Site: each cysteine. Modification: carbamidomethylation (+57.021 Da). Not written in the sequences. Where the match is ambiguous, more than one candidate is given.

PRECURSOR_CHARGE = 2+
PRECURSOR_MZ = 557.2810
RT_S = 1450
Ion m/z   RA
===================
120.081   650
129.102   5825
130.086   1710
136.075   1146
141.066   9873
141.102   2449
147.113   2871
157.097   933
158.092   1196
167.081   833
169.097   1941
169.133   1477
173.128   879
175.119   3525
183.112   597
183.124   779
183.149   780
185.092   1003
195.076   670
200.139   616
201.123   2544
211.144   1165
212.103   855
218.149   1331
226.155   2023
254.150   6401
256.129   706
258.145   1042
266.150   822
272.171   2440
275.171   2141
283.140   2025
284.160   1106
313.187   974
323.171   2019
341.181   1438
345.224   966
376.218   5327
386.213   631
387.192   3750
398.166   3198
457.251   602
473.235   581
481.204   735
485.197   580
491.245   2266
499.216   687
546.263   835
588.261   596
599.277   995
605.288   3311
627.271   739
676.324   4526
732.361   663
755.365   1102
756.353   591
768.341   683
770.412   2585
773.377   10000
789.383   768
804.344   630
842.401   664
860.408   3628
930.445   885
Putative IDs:
  (+26)-GGLSPANDTGAK (prob. 0.90)
PTMs: an acetaldehyde adduct on the N-terminus | Mass error: +1.1 ppm | Bond coverage: 10 of 11 | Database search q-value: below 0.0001 | Protein match: Glycylpeptide N-tetradecanoyltransferase 1 (NMT1, P30419) | Residues: 44-55 | Species: Homo sapiens | Observed mass: 1112.547 Da | Order not shown by the fragments: G1-G2
Fragment matches: 773.377 (y8); 141.066 (b2); 254.150 (b3); 129.102 (y1-18); 376.218 (y4); 676.324 (y7); 387.192 (y8(2+)); 860.408 (y9); 605.288 (y6); 398.166 (int PAND); 147.113 (y1); 201.123 (y2-17); 141.102 (int PA-28); 491.245 (y5); 275.171 (y3); 283.140 (int PAN); 226.155 (a3); 323.171 (b4-18); 169.097 (int PA); 130.086 (y1-17); 341.181 (b4); 218.149 (y2); 755.365 (y8-18); 258.145 (y3-17); 185.092 (int SP); 313.187 (a4); 157.097 (int SP-28); 167.081 (int SP-18); 256.129 (int SPA); 499.216 (int PANDT); 842.401 (y9-18); 200.139 (y2-18); 588.261 (y6-17); 756.353 (y8-17); 473.235 (y5-18)

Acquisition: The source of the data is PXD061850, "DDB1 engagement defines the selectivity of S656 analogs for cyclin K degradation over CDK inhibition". Species of origin: Homo sapiens. Recorded for this sample: strain: OCI-AML5; material: cells. Proteolysis: trypsin. How were the spectra acquired? On Q Exactive HF, using HCD.